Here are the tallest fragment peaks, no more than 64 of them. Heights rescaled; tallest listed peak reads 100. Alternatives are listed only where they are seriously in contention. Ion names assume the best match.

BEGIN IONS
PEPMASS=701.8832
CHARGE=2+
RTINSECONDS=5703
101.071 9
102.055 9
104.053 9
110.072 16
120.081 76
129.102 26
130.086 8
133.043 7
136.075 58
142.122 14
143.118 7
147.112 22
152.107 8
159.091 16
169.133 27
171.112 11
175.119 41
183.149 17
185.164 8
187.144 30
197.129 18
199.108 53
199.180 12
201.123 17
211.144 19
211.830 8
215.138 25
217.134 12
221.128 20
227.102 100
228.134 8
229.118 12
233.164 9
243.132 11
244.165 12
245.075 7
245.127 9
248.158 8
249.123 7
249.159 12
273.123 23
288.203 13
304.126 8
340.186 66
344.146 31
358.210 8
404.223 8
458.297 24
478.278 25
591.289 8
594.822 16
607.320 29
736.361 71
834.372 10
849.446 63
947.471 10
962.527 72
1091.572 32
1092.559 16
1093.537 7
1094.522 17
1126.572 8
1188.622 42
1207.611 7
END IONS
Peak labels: y1 175.12 | y4 478.28 | y5 607.32 | y6 736.36 | y7 849.45 | y8 962.53 | y9 1091.57 | y10 1188.62 | y10^2 594.82 | b2 215.14 | b2-H2O 197.13 | a2 187.14 | internal-PEL 340.19 | immonium E 102.06 | immonium F 120.08
Suggested sequence: LTPELIEEGFVR
How sure: 0.98
Monoisotopic mass: 1401.7504 Da
Cleavages seen: 8 of 11
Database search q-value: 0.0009
Measured neutral mass: 1401.752 Da

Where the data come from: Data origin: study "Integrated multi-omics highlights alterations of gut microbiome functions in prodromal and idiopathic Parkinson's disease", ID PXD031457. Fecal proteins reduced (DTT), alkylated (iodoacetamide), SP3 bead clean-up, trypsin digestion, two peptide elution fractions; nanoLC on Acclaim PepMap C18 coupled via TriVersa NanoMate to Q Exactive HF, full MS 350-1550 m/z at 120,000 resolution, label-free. The peptides result from digestion with trypsin. The experiment used Q Exactive HF as its mass spectrometer.